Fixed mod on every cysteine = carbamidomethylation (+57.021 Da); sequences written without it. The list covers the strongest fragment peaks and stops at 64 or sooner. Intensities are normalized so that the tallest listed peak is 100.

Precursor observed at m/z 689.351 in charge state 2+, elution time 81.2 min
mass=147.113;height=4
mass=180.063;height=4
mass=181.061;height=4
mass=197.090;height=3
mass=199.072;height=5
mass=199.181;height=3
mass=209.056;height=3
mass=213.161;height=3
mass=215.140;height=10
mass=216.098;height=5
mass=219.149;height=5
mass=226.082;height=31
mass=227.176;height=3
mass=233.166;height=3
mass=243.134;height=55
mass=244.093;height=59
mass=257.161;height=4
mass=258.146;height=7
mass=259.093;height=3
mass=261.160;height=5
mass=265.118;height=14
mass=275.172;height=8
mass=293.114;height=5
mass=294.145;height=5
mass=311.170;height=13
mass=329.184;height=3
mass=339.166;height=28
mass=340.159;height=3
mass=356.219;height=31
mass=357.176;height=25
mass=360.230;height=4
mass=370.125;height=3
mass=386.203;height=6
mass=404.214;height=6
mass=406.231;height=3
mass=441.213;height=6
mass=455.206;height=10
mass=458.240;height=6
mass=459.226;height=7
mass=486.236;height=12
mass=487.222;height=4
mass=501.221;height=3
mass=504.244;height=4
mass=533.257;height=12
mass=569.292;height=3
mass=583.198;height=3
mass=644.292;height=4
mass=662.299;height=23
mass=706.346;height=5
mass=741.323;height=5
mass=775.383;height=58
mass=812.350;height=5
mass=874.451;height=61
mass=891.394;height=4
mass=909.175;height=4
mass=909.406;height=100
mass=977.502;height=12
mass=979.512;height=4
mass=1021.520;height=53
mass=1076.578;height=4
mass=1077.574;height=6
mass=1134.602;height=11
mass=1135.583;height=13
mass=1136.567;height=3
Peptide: ENLFVLEEEQK
Match probability: 99%
Formula: C61H96N14O22 | Theoretical neutral mass: 1376.6824 Da | Bonds covered: 9 of 10 | Measured neutral mass: 1376.687 Da | Order not shown by the fragments: E1-N2
Assignments:
- 147.113: y1
- 213.161: internal VL
- 215.140: internal LE-CO
- 216.098: a2
- 226.082: b2-H2O
- 233.166: internal LF-CO
- 243.134: internal LE
- 244.093: b2
- 257.161: y2-H2O
- 258.146: y2-NH3
- 259.093: internal EE
- 261.160: internal LF
- 275.172: y2
- 329.184: a3
- 339.166: b3-H2O
- 357.176: b3
- 360.230: internal LFV
- 386.203: y3-H2O
- 404.214: y3
- 486.236: b4-H2O
- 487.222: b4-NH3
- 501.221: internal LEEE
- 504.244: b4
- 533.257: y4
- 644.292: y5-H2O
- 662.299: y5
- 775.383: y6
- 874.451: y7
- 1021.520: y8
- 1134.602: y9

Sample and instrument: The study covers Ramazzottius varieornatus and Hypsibius exemplaris. For digestion, trypsin was used. The fragmentation method was HCD, and the measurements were made on Orbitrap Exploris 480.